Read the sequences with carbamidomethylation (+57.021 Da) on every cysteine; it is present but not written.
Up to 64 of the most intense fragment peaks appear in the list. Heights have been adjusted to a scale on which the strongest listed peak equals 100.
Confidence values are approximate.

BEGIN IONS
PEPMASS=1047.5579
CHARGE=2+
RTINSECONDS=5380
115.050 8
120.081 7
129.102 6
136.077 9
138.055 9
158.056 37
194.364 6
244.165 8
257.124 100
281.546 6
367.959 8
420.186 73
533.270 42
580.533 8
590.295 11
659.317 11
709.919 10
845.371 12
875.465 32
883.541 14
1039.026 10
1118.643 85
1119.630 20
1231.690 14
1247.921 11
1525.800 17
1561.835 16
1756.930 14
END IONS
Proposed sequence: (carb)-NVYIGSWLPQQSILAHPK
Estimated confidence: 40%
Precursor neutral mass: 2093.101 Da
Assignments:
b(2) 257.124
y(10) 1118.643
b(3) 420.186
b(4) 533.270
b(1) 158.056
y(14) 1561.835
b(6)-H2O 659.317
b(5) 590.295
imm(Y) 136.077
y(2) 244.165
y(1)-H2O 129.102

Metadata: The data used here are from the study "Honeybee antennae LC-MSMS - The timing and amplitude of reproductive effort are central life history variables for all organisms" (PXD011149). The sample under study is from Apis mellifera. Protein cleavage by trypsin. The peptides were measured on Q Exactive.